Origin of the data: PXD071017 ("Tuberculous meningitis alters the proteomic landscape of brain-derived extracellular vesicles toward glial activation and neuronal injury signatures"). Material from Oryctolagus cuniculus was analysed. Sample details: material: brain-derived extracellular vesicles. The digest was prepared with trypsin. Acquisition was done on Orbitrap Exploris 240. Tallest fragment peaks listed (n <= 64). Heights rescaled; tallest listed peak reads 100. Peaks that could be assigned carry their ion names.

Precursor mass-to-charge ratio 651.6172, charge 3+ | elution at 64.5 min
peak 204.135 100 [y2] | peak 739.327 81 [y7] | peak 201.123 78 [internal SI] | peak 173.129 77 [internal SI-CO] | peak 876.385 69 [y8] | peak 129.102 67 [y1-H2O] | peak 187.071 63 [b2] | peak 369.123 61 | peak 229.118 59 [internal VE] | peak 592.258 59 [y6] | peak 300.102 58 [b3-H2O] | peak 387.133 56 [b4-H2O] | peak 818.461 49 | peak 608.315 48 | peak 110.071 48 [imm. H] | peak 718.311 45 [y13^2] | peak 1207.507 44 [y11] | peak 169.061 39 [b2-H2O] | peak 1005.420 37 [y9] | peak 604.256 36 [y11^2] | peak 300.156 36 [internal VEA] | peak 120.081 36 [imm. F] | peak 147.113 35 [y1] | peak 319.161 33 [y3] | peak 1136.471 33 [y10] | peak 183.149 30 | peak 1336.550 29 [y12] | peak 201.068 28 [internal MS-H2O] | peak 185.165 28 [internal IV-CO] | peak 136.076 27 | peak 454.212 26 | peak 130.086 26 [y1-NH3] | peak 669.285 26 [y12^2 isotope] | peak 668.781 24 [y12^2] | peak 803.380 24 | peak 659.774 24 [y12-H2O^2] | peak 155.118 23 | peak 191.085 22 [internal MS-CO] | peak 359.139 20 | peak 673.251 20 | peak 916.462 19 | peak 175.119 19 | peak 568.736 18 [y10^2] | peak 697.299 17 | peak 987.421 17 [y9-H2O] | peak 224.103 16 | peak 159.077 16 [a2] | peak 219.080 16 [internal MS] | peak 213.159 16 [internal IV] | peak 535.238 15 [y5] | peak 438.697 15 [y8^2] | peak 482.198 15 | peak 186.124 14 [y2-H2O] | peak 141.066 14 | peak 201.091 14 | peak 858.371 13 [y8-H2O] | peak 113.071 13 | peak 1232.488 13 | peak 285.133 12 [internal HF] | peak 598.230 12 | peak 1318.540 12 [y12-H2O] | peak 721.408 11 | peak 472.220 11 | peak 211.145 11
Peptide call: EGMSIVEAMEHFGSEN(deam)GK
Probability correct: 99%
Mods: deamidation on N16; Molecular formula: C81H125N21O31S2; Error: +0.3 ppm; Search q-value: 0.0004; Order not shown by the fragments: E1-G2, M3-I5, S14-E15